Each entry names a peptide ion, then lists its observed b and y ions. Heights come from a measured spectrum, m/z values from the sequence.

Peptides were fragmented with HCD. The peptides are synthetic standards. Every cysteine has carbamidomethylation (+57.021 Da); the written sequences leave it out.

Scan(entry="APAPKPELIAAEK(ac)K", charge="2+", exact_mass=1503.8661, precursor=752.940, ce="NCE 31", msms={1040.599: (1000, "y9"), 633.377: (480, "y11++"), 317.218: (380, "y2"), 1265.746: (320, "y11"), 169.097: (240, "b2"), 717.422: (240, "y13++"), 520.803: (200, "y9++"), 588.335: (200, "y5"), 1188.662: (170, "b12"), 1336.783: (170, "y12"), 668.895: (160, "y12++"), 147.113: (140, "y1"), 517.298: (130, "y4"), 240.134: (110, "b3"), 988.583: (110, "b10"), 446.261: (90, "y3"), 814.503: (90, "y7"), 917.545: (90, "b9"), 1059.620: (90, "b11"), 1168.694: (50, "y10"), 701.419: (40, "y6"), 1358.768: (40, "b13"), 337.187: (30, "b4"), 465.282: (30, "b5"), 943.546: (30, "y8")})

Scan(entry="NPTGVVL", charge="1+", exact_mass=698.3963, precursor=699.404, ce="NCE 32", msms={469.241: (1000, "b5"), 370.172: (680, "b4"), 212.103: (650, "b2"), 568.309: (330, "b6"), 231.170: (180, "y2"), 313.151: (180, "b3"), 585.361: (130, "y6"), 488.308: (20, "y5")})

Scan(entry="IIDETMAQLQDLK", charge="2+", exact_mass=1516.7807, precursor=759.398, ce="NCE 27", msms={1291.620: (1000, "y11"), 815.462: (470, "y7"), 946.503: (400, "y8"), 1047.550: (370, "y9"), 227.175: (360, "b2"), 744.425: (200, "y6"), 342.202: (190, "b3"), 616.366: (190, "y5"), 1176.593: (190, "y10"), 375.224: (140, "y3"), 503.282: (130, "y4"), 147.113: (80, "y1"), 260.197: (80, "y2"), 471.245: (80, "b4"), 703.333: (60, "b6"), 1404.704: (60, "y12"), 774.370: (50, "b7"), 902.429: (50, "b8"), 1015.513: (30, "b9"), 1258.598: (30, "b11"), 524.279: (20, "y9++"), 702.856: (20, "y12++"), 646.314: (10, "y11++")})

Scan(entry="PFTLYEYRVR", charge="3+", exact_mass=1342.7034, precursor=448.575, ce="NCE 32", msms={623.833: (1000, "y9++"), 550.298: (880, "y8++"), 297.180: (210, "y4++"), 499.775: (190, "y7++"), 175.119: (130, "y1"), 443.233: (130, "y6++"), 885.458: (80, "y6"), 245.128: (70, "b2"), 593.352: (50, "y4"), 722.394: (40, "y5"), 274.187: (30, "y2"), 346.176: (30, "b3"), 998.542: (30, "y7"), 361.701: (20, "y5++"), 430.288: (10, "y3")})

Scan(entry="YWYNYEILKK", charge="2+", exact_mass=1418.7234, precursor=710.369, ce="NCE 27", msms={1070.588: (1000, "y8"), 350.150: (830, "b2"), 907.525: (310, "y7"), 628.837: (280, "y9++"), 275.208: (120, "y2"), 793.482: (120, "y6"), 388.292: (110, "y3"), 147.113: (100, "y1"), 535.798: (100, "y8++"), 630.419: (80, "y5"), 501.376: (70, "y4"), 1256.667: (70, "y9"), 513.213: (50, "b3"), 627.256: (30, "b4"), 790.320: (20, "b5"), 919.362: (20, "b6"), 1032.446: (20, "b7"), 1145.530: (10, "b8")})

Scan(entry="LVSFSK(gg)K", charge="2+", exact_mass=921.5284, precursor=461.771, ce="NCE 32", msms={710.383: (1000, "y5"), 476.283: (300, "y3"), 213.160: (260, "b2"), 389.251: (190, "y2"), 623.351: (130, "y4"), 809.452: (120, "y6"), 147.113: (20, "y1"), 300.192: (20, "b3"), 355.695: (10, "y5++")})

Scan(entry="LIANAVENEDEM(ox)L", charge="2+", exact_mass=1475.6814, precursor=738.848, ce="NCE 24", msms={279.137: (1000, "y2"), 582.361: (570, "b6"), 227.175: (500, "b2"), 1198.559: (470, "b11"), 483.293: (440, "b5"), 895.335: (340, "y7"), 711.404: (320, "b7"), 766.292: (300, "y6"), 298.213: (260, "b3"), 1069.516: (260, "b10"), 954.489: (210, "b9"), 412.255: (180, "b4"), 408.180: (160, "y3"), 523.207: (160, "y4"), 994.403: (150, "y8"), 1345.594: (140, "b12"), 825.446: (120, "b8"), 132.102: (90, "y1"), 1179.483: (90, "y10"), 652.249: (80, "y5"), 1250.521: (70, "y11"), 1065.440: (60, "y9")})

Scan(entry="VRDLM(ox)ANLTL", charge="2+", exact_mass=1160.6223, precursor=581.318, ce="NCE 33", msms={816.403: (1000, "b7"), 233.150: (540, "y2"), 929.487: (450, "b8"), 631.323: (380, "b5"), 702.360: (270, "b6"), 465.247: (260, "b8++"), 408.705: (190, "b7++"), 132.102: (160, "y1"), 484.288: (160, "b4"), 515.771: (140, "b9++"), 316.165: (130, "b5++"), 1030.535: (90, "b9"), 351.684: (70, "b6++"), 371.204: (50, "b3"), 256.177: (40, "b2"), 346.234: (10, "y3")})

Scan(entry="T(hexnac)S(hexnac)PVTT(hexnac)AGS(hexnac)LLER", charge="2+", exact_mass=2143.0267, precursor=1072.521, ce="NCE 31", msms={1549.796: (1000, "y11"), 1353.674: (330, "y9"), 948.500: (150, "y7"), 530.330: (100, "y4"), 417.246: (90, "y3"), 175.119: (80, "y1")})